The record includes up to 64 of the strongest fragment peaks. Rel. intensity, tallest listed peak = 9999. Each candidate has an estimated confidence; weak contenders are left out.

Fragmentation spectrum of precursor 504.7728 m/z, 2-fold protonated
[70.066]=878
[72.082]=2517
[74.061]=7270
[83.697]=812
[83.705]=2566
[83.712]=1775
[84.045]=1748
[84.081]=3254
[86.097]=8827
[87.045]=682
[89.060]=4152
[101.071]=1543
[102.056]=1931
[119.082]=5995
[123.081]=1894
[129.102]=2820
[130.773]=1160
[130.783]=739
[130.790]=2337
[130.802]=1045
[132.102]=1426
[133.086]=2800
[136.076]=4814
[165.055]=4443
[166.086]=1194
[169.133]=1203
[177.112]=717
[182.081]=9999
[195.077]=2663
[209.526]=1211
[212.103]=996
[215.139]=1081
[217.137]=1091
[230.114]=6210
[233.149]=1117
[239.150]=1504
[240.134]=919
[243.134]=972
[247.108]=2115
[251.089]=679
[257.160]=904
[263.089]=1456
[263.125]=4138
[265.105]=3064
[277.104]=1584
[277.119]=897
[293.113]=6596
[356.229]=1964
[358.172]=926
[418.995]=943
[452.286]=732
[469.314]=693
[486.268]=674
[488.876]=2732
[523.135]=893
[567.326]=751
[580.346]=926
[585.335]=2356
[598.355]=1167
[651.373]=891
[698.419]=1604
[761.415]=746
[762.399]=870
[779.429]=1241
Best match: TQQKVLEY
Confidence: 99%
Mods: none | Monoisotopic mass: 1007.5288 Da | Intensity explained: 51% | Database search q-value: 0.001 | Protein match: CCAAT/enhancer-binding protein epsilon (CEBPE, Q15744) | Residues: 232-239
Ion assignments: y1 182.081, imm. L/I 86.097, a1 74.061, y2-H2O 293.113, b2 230.114, imm. Y 136.076, imm. K-NH3 84.081, imm. V 72.082, b5 585.335, int(QKV) 356.229, imm. E 102.056, imm. E-H2O 84.045, b6 698.419, imm. Q 101.071, y6 779.429, int(LE-CO) 215.139, b2-H2O 212.103, int(LE) 243.134, b3 358.172, int(QK) 257.160, y5 651.373, y6-NH3 762.399, b5-H2O 567.326, y6-H2O 761.415, int(QKVL) 469.314, b4 486.268

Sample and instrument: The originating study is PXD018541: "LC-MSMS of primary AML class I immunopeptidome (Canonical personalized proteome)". The sample analysed here came from Homo sapiens. Sample conditions: material: leukemic blasts; clinical group: acute myeloid leukemia; extract: MHC class I peptides. No enzymatic digestion preceded the measurement of these peptides. MS instrument: Q Exactive HF.